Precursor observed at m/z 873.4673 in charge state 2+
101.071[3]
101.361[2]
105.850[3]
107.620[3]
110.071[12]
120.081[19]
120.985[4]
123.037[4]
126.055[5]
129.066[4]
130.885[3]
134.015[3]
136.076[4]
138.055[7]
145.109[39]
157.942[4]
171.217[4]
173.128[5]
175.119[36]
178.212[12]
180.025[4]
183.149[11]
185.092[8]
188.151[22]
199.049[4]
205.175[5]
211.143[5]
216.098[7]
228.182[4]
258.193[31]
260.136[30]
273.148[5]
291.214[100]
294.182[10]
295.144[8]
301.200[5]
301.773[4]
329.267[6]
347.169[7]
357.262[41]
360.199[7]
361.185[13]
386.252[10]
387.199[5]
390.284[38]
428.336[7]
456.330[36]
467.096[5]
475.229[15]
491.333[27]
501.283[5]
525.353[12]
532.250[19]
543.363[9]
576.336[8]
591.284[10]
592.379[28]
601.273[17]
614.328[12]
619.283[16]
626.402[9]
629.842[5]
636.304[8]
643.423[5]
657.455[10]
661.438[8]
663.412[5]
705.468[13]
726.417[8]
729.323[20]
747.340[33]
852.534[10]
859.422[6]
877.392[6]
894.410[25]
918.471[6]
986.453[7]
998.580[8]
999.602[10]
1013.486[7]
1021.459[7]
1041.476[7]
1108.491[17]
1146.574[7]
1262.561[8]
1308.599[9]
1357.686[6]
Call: [+144.1021]-DTNGSQFFITTVK[+144.1021]
Chance of being right: 99%
Mods: an iTRAQ 4-plex tag on the N-terminus and an iTRAQ 4-plex tag on K13; Elemental formula: C73[13C]6H124N18[15N]2O24; Theoretical neutral mass: 1744.9239 Da; Error: -2.2 ppm; Intensity explained: 49%; Bond coverage: 12 of 12; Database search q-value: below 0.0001; Taxon: Mus musculus; Measured neutral mass: 1744.920 Da; Order not shown by the fragments: none
Assignments:
101.071 immonium Q
120.081 immonium F
145.109 cleaved tag
216.098 TN internal
260.136 b1
291.214 y1
295.144 FF internal
361.185 b2
390.284 y2
475.229 b3
491.333 y3
532.250 b4
591.284 a5
592.379 y4
601.273 b5-18
619.283 b5
705.468 y5
729.323 b6-18
747.340 b6
852.534 y6
877.392 b7-17
894.410 b7
999.602 y7
1013.486 a8
1041.476 b8

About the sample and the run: Taxonomy: Mus musculus. Recorded for this sample: material: sperm; itraq mix: Cmtm4 knockout and wild type. Protease: trypsin. Spectra from Q Exactive.